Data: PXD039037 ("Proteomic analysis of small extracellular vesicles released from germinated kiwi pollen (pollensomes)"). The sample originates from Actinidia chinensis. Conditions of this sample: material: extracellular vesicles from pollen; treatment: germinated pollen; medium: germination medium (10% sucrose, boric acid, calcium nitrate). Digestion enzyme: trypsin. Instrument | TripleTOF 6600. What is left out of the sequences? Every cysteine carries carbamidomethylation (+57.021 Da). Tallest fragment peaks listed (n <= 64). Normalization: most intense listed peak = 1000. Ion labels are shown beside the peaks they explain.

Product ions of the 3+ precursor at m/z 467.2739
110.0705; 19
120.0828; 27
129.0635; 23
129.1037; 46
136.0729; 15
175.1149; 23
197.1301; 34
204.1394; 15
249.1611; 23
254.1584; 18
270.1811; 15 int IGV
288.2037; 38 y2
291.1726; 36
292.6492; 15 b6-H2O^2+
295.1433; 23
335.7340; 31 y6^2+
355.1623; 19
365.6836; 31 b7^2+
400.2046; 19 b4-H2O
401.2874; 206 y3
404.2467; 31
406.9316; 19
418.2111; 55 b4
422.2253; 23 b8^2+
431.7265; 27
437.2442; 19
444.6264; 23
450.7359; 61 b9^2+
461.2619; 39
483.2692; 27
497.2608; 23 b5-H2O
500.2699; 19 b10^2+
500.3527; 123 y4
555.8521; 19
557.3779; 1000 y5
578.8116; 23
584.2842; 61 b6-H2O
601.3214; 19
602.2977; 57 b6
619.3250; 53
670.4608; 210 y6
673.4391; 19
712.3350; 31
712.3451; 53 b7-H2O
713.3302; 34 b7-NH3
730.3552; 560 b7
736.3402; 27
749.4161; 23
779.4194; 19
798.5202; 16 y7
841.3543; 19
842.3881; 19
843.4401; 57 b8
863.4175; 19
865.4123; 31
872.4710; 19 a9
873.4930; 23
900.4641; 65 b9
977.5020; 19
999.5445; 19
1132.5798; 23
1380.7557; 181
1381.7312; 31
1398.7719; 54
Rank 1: KGMTPSQIGVILR
Confidence: confident, 99%
Alternatives: none
Formula: C61H110N18O17S | Precursor error: -1.3 ppm | Bond coverage: 7 of 12 | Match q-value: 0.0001 | Observed mass: 1398.800 Da | Order not shown by the fragments: K1-T4, P5-S6, L12-R13